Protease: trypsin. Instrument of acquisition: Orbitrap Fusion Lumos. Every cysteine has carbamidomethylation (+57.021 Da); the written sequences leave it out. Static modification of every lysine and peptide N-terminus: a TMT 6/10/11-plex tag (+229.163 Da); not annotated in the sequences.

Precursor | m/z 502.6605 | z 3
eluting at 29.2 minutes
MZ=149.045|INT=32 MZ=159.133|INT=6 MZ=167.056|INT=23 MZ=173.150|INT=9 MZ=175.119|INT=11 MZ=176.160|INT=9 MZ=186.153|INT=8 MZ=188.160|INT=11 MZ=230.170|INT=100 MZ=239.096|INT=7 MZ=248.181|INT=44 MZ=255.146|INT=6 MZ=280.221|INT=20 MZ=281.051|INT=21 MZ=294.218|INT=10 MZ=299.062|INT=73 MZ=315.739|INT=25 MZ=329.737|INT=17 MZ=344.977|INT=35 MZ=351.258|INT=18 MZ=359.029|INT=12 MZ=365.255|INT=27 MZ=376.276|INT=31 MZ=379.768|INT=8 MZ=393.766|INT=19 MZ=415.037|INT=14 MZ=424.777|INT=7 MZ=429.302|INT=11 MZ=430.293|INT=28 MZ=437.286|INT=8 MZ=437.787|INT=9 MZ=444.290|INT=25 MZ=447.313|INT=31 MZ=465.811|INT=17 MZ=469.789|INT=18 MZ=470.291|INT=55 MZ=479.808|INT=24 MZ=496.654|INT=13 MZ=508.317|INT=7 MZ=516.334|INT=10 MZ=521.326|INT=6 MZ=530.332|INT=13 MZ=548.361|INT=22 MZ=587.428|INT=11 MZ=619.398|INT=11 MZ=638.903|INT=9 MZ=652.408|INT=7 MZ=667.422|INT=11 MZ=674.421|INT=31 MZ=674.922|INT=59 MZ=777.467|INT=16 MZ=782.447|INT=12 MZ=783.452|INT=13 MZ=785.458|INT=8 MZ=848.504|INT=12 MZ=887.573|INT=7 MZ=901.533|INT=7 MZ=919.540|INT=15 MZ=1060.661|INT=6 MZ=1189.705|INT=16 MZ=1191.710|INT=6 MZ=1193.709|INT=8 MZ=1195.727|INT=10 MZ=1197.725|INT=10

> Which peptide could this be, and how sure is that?
KAAGTATAK
Confidence: 0.99
Alternatives: nothing close

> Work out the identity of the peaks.
  230.170 intact tag
  294.218 b1^2
  329.737 b2^2
  365.255 b3^2
  376.276 y1
  393.766 b4^2
  429.302 y2-H2O
  444.290 b5^2
  447.313 y2
  479.808 b6^2
  496.654 prec-H2O^3
  521.326 b7-H2O^2
  530.332 b7^2
  548.361 y3
  587.428 b1
  619.398 y4
  777.467 y6
  848.504 y7
  887.573 b5
  901.533 y8-H2O
  919.540 y8